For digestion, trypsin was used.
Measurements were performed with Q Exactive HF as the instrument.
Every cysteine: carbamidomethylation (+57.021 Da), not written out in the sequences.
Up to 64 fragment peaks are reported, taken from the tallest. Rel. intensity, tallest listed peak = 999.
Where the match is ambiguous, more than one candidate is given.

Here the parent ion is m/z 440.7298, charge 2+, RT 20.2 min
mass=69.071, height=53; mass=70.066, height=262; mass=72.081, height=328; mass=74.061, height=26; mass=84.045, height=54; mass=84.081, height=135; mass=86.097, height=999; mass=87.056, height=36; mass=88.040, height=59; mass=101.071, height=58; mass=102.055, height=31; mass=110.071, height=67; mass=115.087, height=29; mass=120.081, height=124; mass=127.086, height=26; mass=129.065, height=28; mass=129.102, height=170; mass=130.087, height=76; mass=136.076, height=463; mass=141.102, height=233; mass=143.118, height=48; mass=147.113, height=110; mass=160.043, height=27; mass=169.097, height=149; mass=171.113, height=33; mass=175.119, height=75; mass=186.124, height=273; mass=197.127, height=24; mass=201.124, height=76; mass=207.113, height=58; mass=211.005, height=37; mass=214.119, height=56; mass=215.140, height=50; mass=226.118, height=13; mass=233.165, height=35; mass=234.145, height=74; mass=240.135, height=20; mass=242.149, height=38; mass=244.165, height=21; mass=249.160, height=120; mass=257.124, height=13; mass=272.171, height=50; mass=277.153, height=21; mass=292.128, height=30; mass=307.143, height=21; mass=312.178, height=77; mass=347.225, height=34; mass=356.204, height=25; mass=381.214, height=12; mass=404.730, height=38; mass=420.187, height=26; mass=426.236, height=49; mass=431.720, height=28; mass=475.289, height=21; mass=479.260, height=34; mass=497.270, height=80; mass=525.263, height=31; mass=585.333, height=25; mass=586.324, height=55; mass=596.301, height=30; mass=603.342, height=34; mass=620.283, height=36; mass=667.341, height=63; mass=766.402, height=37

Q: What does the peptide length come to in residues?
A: It has 9 residues.

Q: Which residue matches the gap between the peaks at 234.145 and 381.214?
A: Subtraction gives 147.069, which matches the residue mass of phenylalanine (F) (147.068).

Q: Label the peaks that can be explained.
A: 72.081 is V immonium | 186.124 is a2 | 129.102 is y1-18 | 84.081 is K-17 immonium | 120.081 is F immonium | 147.113 is y1 | 130.087 is y1-17 | 234.145 is y2 | 667.341 is y7 | 214.119 is b2 | 242.149 is int. VAA | 766.402 is y8 | 87.056 is a1 | 525.263 is y5 | 292.128 is int. GSF | 596.301 is y6 | 431.720 is parent-18(2+) | 381.214 is y3

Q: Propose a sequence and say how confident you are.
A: NVAAGSFSK
Certainty: 99%

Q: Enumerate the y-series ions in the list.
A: y1, y2, y3, y5, y6, y7 and y8.